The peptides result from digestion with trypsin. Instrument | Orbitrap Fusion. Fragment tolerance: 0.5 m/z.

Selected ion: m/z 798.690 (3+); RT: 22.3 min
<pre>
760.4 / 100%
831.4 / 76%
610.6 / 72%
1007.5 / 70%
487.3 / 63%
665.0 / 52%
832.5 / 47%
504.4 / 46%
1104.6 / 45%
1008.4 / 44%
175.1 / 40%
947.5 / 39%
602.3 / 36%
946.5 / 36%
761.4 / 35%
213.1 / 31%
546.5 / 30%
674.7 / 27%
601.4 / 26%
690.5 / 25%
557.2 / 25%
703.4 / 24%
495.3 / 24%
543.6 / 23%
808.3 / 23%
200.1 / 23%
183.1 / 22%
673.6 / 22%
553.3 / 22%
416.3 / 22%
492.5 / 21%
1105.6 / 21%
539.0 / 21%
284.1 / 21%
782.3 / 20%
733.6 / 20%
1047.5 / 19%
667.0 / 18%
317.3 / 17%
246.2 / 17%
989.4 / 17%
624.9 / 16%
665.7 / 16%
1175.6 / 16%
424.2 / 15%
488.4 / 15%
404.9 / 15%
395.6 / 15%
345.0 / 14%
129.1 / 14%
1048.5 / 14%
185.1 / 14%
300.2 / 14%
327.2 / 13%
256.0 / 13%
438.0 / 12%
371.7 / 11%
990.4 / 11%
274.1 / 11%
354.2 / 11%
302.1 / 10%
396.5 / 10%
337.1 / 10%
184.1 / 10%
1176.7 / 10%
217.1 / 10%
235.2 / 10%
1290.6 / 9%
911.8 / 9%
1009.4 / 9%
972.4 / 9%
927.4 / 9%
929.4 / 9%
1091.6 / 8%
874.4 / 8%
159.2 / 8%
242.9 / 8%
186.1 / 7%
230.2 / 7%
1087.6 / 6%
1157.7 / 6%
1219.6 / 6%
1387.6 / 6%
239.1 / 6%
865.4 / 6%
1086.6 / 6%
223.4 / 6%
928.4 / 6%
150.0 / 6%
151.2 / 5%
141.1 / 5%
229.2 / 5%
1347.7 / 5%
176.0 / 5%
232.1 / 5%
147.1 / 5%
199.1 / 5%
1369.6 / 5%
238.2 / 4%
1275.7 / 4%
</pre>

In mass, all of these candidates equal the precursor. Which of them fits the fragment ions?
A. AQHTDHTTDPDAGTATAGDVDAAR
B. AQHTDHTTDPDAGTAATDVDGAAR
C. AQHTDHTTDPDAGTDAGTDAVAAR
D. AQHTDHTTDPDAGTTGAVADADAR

AQHTDHTTDPDAGTDAGTDAVAAR, choice C.

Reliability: very high, 99%
Fragment assignments: 159.2 = y3++, 175.1 = y1, 183.1 = b2-NH3, 200.1 = b2, 229.2 = y2-NH3, 246.2 = y2, 300.2 = y3-NH3, 317.3 = y3, 337.1 = b3, 416.3 = y4, 487.3 = y5, 488.4 = y5 isotope, 504.4 = b9++, 553.3 = b5, 602.3 = y6, 610.6 = b11++, 703.4 = y7, 760.4 = y8, 761.4 = y8 isotope, 782.3 = b15++, 831.4 = y9, 832.5 = y9 isotope, 874.4 = b8-H2O, 929.4 = y10-NH3, 946.5 = y10, 989.4 = b9-H2O, 1007.5 = b9, 1008.4 = b9 isotope, 1047.5 = y11, 1048.5 = y11 isotope, 1104.6 = y12, 1105.6 = y12 isotope, 1157.7 = y13-H2O, 1175.6 = y13, 1176.7 = y13 isotope, 1219.6 = b11, 1290.6 = y14 or b12, 1347.7 = b13, 1387.6 = y15